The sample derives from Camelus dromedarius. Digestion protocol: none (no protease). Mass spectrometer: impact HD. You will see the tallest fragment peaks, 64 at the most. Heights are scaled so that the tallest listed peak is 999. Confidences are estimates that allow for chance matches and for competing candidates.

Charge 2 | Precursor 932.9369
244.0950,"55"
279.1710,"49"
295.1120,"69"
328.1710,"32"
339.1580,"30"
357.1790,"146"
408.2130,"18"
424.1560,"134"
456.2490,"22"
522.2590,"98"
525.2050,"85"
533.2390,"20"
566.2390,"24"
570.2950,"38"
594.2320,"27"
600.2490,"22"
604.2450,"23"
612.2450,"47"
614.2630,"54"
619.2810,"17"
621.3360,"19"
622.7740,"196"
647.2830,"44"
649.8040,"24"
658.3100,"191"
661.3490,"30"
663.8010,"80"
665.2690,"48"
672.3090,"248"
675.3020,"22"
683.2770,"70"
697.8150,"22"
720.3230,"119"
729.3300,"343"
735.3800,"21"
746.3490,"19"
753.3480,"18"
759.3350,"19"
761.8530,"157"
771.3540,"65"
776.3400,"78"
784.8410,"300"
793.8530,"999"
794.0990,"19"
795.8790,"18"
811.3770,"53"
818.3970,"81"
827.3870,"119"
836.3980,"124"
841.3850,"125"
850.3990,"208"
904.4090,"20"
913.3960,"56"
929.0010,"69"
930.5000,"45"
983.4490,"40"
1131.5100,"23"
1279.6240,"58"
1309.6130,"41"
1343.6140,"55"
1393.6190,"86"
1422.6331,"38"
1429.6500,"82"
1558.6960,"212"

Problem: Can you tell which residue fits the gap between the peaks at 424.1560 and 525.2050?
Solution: Measured gap 101.0490 versus residue mass 101.0477: a match to threonine (T).

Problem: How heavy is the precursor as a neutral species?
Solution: 1863.859 Da [(m/z − 1.00728) × 2].

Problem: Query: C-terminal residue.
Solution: Phenylalanine, symbol F.

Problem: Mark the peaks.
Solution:
793.8530: b(14)^2
729.3300: b(13)^2
784.8410: b(14)-18^2
672.3090: b(12)^2
850.3990: b(15)^2
622.7740: b(11)^2
357.1790: NEI internal
424.1560: b(3)
841.3850: b(15)-18^2
720.3230: b(13)-18^2
522.2590: y(4)
525.2050: b(4)
663.8010: b(12)-17^2
683.2770: b(6)
295.1120: b(2)
1279.6240: b(12)-64
1343.6140: b(12)
244.0950: NE internal
614.2630: b(11)-17^2
811.3770: b(7)
279.1710: y(2)
665.2690: b(6)-18
612.2450: b(5)
594.2320: b(5)-18
456.2490: VNEI internal
735.3800: y(6)
621.3360: y(5)
408.2130: y(3)
619.2810: b(6)-64

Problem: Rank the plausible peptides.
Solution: {"FM(ox)ETSAKTSMNVNEIF": "99%"}